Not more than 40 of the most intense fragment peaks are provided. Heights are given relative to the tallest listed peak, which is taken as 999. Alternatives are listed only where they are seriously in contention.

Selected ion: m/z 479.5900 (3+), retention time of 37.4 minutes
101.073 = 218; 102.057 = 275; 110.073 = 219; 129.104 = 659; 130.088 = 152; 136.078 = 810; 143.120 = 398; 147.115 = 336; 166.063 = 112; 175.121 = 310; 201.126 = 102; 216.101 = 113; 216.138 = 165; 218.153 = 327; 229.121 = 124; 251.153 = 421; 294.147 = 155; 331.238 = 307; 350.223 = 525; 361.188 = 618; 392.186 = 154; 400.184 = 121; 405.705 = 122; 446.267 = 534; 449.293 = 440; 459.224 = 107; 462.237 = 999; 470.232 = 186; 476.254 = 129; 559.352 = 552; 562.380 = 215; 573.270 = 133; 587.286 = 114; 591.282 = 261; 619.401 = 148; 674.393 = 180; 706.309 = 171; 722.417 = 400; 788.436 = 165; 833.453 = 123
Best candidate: SKNEQQYLDLAK
Confidence: confident
Competing matches: none in contention
Molecular formula: C62H101N17O22
Calculated monoisotopic mass: 1435.7307 Da
Precursor mass error: +12.1 ppm
Matched intensity: 47%
Cleavages seen: 9 of 11
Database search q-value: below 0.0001
Order taken from the database: S1-K2, N3-E4
Peak identities:
y1	147.115
y2	218.153
y3	331.238
y4	446.267
y5	559.352
y6	722.417
b2	216.138
b4	459.224
b5	587.286
b5++	294.147
y1-H2O	129.104
y1-NH3	130.088
y2-NH3	201.126
y7-NH3	833.453
int(YLD)	392.186
imm Q	101.073
imm E	102.057
imm Y	136.078
Probable co-eluting peptide: IHVVLGNDETGER (3+, m/z 480.25): y1 175.121, b2 251.153, b3 350.223, y3 361.188, b4 449.293, y4 462.237, b5 562.380, y5 591.282, b6 619.401, y6 706.309

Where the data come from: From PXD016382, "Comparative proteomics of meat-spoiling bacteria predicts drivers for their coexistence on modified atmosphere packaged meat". Experimental condition: material: bacterial cells; medium: meat simulation medium; time: exponential growth phase. Digestion was done with trypsin. Recorded with HCD fragmentation (instrument: Q Exactive HF-X).